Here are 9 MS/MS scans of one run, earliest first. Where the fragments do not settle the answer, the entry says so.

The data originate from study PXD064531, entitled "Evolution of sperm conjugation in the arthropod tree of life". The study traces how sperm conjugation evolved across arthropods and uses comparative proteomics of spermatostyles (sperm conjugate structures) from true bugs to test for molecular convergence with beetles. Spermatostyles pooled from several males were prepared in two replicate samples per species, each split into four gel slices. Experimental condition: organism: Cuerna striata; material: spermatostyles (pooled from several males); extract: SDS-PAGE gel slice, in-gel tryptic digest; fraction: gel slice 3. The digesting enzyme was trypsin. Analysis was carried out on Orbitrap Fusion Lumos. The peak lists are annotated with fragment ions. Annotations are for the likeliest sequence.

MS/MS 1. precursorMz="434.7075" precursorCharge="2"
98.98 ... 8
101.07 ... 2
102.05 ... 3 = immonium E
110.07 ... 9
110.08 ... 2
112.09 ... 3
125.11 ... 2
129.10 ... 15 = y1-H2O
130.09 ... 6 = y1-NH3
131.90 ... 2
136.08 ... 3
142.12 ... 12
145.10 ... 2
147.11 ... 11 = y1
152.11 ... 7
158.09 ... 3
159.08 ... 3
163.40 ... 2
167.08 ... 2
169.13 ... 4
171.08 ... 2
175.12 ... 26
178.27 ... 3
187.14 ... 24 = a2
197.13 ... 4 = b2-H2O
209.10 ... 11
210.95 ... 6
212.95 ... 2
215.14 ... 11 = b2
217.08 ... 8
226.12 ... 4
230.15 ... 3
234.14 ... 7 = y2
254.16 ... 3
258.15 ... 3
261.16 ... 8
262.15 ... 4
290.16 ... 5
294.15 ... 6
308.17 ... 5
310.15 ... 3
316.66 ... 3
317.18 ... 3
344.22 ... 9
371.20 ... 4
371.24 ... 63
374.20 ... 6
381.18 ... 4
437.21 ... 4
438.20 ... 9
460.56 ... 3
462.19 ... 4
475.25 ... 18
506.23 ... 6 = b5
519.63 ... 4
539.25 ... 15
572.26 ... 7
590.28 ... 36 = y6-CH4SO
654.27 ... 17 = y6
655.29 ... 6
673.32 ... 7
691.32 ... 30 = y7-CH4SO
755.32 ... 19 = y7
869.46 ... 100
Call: ITSGM[Oxidation]ESK
Est. probability: 0.80
Competing matches: another sequence or form [0.20]
Neutral mass: 867.400 Da

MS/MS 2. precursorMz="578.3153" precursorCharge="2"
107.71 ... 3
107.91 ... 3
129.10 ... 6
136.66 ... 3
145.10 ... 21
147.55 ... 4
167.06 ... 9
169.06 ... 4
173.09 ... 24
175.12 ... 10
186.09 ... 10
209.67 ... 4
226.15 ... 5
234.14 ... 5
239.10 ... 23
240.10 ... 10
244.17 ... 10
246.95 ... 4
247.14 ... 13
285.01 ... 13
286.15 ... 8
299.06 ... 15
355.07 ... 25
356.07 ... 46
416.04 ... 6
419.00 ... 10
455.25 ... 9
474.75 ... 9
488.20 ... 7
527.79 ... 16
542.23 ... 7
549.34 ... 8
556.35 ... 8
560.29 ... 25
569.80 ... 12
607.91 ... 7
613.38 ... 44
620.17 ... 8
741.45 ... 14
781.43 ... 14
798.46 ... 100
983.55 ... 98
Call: unassigned
Neutral mass: 1154.616 Da

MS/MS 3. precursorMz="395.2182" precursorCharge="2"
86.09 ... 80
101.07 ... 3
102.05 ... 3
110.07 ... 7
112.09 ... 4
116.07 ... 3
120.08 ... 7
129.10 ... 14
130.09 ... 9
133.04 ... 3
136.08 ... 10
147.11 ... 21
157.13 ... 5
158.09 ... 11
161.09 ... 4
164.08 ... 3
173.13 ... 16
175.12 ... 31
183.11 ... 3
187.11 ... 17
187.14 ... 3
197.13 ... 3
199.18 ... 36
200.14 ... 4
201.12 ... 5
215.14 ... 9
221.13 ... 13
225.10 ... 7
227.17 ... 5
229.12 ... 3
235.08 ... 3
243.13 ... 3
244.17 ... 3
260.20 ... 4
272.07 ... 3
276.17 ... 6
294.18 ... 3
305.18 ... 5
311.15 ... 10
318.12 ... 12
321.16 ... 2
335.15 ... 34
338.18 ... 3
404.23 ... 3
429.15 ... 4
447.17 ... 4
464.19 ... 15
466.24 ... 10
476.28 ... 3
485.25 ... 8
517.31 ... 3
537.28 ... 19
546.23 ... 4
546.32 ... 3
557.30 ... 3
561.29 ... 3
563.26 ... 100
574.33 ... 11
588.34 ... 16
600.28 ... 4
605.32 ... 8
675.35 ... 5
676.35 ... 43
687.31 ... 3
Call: not identified
Neutral mass: 788.422 Da

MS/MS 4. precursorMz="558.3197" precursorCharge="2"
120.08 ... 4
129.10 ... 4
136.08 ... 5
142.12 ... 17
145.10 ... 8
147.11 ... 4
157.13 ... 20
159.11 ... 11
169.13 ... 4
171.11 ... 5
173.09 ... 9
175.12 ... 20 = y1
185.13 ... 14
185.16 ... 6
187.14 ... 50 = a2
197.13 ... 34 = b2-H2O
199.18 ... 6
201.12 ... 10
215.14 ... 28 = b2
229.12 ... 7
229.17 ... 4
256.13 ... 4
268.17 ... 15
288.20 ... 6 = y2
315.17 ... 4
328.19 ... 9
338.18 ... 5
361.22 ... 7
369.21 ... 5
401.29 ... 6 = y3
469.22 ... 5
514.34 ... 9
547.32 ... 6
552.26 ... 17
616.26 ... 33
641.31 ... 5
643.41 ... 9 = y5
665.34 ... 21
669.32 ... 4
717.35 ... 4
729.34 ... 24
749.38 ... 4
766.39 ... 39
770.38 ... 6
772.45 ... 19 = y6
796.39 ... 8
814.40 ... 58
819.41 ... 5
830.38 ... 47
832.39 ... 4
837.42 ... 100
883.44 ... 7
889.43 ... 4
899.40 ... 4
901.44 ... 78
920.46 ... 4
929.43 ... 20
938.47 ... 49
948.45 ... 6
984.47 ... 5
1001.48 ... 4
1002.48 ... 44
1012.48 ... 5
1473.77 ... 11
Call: LTEEEILLR
Est. probability: 0.85
Competing matches: another sequence or form [0.15]
Molecular formula: C49H86N12O17
Explained intensity: 17%
Bond coverage: 6 of 8
Neutral mass: 1114.625 Da
Order not shown by the fragments: L1-T2, E5-I6
Looks chimeric with: ITATLM[Oxidation]MYR, charge 2, m/z 558.28; its peaks: 338.18: y2, 469.22: y3, 616.26: y4, 729.34: y5, 830.38: y6

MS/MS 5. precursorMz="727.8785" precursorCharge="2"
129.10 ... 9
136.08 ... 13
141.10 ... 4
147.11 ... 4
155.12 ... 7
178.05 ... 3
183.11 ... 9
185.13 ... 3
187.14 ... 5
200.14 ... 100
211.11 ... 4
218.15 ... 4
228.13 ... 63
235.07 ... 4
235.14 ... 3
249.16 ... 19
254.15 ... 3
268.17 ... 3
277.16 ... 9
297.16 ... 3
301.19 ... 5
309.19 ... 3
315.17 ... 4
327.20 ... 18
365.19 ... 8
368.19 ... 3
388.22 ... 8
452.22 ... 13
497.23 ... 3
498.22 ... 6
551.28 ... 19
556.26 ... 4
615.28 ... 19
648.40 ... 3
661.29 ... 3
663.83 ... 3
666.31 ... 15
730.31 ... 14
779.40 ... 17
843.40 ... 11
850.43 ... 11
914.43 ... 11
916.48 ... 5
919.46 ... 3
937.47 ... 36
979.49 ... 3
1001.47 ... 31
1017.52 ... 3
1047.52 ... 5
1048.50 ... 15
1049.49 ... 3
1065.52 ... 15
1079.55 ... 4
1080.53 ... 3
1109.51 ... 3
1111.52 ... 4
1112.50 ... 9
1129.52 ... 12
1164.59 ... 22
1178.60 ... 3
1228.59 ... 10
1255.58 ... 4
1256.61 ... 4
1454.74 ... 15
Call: not identified
Neutral mass: 1453.742 Da
Seems to contain ions of: NIVQSALDYSM[Oxidation]AK, charge 2, m/z 728.36; its peaks: 147.11: y1, 218.15: y2, 228.13: b2, 327.20: b3, 365.19: y3, 452.22: y4, 615.28: y5, 730.31: y6, 914.43: y8, 1129.52: y10, 1228.59: y11

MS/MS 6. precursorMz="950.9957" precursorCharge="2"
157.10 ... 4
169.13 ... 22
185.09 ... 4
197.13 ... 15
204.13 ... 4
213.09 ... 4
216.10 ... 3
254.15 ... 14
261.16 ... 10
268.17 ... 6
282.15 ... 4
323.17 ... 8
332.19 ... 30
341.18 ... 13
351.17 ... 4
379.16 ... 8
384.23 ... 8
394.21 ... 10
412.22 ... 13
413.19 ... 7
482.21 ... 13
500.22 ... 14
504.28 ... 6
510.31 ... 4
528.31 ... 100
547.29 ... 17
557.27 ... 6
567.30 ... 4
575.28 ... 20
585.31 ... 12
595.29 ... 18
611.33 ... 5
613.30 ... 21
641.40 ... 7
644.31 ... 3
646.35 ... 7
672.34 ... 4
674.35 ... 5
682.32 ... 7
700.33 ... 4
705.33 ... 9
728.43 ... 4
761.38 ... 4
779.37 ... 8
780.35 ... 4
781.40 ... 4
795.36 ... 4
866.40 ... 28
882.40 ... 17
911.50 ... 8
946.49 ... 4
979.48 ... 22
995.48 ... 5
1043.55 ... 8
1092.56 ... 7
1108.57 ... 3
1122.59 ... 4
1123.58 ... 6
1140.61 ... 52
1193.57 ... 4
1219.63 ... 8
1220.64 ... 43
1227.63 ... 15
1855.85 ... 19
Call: unassigned
Neutral mass: 1899.977 Da

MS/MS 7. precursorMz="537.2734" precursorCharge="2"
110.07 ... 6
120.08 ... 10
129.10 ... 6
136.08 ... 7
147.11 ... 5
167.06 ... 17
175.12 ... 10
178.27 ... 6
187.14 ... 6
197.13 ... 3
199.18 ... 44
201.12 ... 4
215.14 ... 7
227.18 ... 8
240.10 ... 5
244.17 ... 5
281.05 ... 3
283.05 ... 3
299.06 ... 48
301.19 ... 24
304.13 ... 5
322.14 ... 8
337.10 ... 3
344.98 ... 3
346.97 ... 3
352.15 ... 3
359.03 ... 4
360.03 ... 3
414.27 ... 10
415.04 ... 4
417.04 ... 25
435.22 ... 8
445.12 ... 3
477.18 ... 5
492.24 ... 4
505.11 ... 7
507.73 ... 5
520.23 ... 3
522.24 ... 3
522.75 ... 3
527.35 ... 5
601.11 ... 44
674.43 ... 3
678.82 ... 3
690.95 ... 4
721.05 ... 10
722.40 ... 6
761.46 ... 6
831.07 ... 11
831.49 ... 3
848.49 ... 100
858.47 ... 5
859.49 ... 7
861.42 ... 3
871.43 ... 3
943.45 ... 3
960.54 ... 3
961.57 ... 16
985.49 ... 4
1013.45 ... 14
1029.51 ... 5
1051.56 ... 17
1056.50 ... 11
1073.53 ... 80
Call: unassigned
Neutral mass: 1072.532 Da
Seems to contain ions of: IISSFLIGPK, charge 2, m/z 537.83; its peaks: 147.11: y1, 227.18: b2, 244.17: y2, 301.19: y3, 414.27: y4, 527.35: y5, 674.43: y6, 761.46: y7, 848.49: y8, 961.57: y9

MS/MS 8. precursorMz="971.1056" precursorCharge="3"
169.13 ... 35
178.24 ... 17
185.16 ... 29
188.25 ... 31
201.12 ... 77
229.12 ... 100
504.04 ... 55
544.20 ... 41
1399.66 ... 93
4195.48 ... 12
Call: unassigned
Neutral mass: 2910.295 Da

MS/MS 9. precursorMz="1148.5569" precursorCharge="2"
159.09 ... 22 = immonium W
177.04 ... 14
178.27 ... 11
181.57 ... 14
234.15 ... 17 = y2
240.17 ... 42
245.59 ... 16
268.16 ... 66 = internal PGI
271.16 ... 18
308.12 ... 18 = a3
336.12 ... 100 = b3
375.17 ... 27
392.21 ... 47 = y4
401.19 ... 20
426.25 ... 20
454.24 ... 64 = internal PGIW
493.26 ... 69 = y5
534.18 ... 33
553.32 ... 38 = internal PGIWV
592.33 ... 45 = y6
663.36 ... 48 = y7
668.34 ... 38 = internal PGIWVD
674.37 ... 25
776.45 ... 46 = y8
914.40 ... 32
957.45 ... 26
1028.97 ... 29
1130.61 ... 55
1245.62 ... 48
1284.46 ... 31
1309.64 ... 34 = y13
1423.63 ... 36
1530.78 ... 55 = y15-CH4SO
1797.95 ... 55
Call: GDYVPGIWVDGM[Oxidation]DVLAVTSASK
Est. probability: 0.90
Molecular formula: C102H158N24O34S
Explained intensity: 56%
Bond coverage: 8 of 21
Neutral mass: 2295.099 Da
Order not shown by the fragments: G1-Y3, V4-V9, D10-V14, S19-A20, S21-K22